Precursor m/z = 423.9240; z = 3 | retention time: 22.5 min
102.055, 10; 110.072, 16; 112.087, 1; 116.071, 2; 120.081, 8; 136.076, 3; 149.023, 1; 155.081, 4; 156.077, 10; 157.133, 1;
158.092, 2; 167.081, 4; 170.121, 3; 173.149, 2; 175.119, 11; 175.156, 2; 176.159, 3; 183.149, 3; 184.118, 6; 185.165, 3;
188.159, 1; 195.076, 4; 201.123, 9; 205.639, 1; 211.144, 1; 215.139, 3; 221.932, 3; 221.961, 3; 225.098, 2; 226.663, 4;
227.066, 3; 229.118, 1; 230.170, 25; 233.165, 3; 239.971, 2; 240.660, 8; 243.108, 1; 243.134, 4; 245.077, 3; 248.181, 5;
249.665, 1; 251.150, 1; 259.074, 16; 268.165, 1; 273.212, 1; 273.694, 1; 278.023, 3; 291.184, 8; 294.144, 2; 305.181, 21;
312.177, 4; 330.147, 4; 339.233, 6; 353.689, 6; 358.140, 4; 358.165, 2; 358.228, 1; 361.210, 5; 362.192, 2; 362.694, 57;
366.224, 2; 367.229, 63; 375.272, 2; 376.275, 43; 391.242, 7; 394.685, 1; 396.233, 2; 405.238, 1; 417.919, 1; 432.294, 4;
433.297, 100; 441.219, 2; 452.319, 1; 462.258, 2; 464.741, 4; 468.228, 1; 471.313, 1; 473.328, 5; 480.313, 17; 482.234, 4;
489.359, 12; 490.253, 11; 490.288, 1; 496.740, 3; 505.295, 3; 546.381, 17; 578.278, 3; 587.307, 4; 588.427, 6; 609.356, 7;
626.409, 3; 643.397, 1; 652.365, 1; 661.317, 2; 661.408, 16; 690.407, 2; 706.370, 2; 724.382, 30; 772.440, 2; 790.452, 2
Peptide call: [TMT6plex]-HLEDLGK[TMT6plex] (confidence 99%)
Mods: a TMT 6/10/11-plex tag on the N-terminus and a TMT 6/10/11-plex tag on K7
Error: +0.6 ppm
Intensity explained: 67%
Backbone bonds with an ion: 6 of 6
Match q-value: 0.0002
Assignments: {"y1": 376.28, "y2": 433.30, "y3": 546.38, "y3(2+)": 273.69, "y4": 661.41, "y5": 790.45, "b1": 367.23, "b1(2+)": 184.12, "b2": 480.31, "b2(2+)": 240.66, "b3": 609.36, "b3(2+)": 305.18, "b4": 724.38, "b4(2+)": 362.69, "y4-H2O": 643.40, "y5-H2O": 772.44, "b4-H2O": 706.37, "b4-H2O(2+)": 353.69, "a1": 339.23, "a2": 452.32, "parent-H2O(3+)": 417.92, "int DL-CO": 201.12, "int LE-CO": 215.14, "int ED-H2O": 227.07, "int DL": 229.12, "int LE": 243.13, "int ED": 245.08, "imm E": 102.06, "imm H": 110.07, "intact tag": 230.17}

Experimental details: Organism of origin: Oceanidesulfovibrio marinus. The protein sample was treated with trypsin for digestion. These are HCD spectra acquired on Q Exactive Plus.